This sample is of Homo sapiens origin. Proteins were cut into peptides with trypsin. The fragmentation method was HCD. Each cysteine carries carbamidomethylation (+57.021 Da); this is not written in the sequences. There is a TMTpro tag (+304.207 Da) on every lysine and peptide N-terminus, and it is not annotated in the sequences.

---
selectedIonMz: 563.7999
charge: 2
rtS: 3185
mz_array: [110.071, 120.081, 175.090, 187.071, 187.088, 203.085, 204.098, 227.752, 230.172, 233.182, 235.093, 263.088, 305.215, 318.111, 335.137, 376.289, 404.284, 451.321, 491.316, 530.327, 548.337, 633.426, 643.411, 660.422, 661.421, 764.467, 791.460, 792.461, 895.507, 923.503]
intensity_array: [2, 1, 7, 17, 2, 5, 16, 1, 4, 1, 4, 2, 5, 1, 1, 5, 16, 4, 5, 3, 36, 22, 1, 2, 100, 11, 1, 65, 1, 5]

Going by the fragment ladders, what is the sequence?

At charge 2+, a precursor m/z of 563.7999 gives a neutral mass of 1125.585 Da.

b ladder from the N-terminus, baseline proton = 1.007:
b1 404.284: +403.277 = V with the terminal +304.21
b2 491.316: +87.032 = S
b3 548.337: +57.021 = G
b4 661.421: +113.084 = L/I
b5 792.461: +131.040 = M
b6 923.503: +131.042 = M
From the last b ion up to MH+ less water: 185.08 = perhaps A + N, or G + Q (order unknown)

So far the sequence reads VSGLMM[gap 185.08], with masses in place of the unread parts. Each L may be isoleucine.

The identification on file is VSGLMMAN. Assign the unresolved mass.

185.08 Da is AN, whose residues add up to 185.080.
Its calculated mass is 1125.585 Da, and the precursor gives 1125.585.

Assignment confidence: 0.99
Annotation:
mz,ion
175.09,internal-MA-CO
187.07,y2-NH3
203.09,internal-MA
204.10,y2
235.09,internal-MM-CO
263.09,internal-MM
305.22,tag ion
318.11,y3-NH3
335.14,y3
376.29,a1
404.28,b1
491.32,b2
530.33,b3-H2O
548.34,b3
633.43,a4
643.41,b4-H2O
661.42,b4
764.47,a5
792.46,b5
895.51,a6
923.50,b6